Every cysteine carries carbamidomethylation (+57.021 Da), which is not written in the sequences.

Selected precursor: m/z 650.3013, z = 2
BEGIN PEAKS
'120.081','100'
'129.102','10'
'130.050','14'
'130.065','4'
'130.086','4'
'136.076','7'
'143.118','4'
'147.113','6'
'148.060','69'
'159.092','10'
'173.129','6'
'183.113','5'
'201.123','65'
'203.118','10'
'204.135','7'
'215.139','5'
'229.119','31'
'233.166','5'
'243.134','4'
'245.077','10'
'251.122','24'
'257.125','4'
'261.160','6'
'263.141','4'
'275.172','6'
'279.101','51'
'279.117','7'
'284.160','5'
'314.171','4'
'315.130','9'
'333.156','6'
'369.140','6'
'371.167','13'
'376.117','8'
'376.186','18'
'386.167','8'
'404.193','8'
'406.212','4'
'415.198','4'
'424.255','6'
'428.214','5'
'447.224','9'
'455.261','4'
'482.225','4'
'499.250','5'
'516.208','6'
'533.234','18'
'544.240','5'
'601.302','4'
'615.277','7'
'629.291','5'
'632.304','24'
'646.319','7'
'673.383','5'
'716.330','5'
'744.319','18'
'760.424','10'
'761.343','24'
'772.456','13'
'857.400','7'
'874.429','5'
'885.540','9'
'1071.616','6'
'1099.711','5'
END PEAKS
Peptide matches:
* DIFANAEIFME (confidence 99%)
PTMs: none; Explained intensity: 69%; Backbone bonds with an ion: 8 of 10; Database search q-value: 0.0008; Observed mass: 1298.588 Da; Cleavage: one end was not made by the enzyme; Order not shown by the fragments: D1-I2, N5-A6
Peak labels: 120.081 is F immonium, 130.050 is y1-H2O, 148.060 is y1, 201.123 is a2, 215.139 is int EI-CO, 229.119 is b2, 233.166 is int IF-CO, 243.134 is int EI, 251.122 is int FM-CO, 257.125 is int ANA, 261.160 is int IF, 279.101 is y2, 279.117 is int FM, 314.171 is int AEI, 315.130 is int NAE, 333.156 is int FAN, 376.186 is b3, 386.167 is int ANAE, 404.193 is int FANA, 428.214 is int NAEI, 447.224 is b4, 544.240 is b5-NH3, 615.277 is b6-NH3, 632.304 is b6, 744.319 is b7-NH3, 761.343 is b7, 857.400 is b8-NH3, 874.429 is b8

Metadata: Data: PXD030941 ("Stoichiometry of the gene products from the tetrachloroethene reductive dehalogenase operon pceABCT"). Digestion enzyme: trypsin. The mass spectrometer used for acquisition was Orbitrap Exploris 480.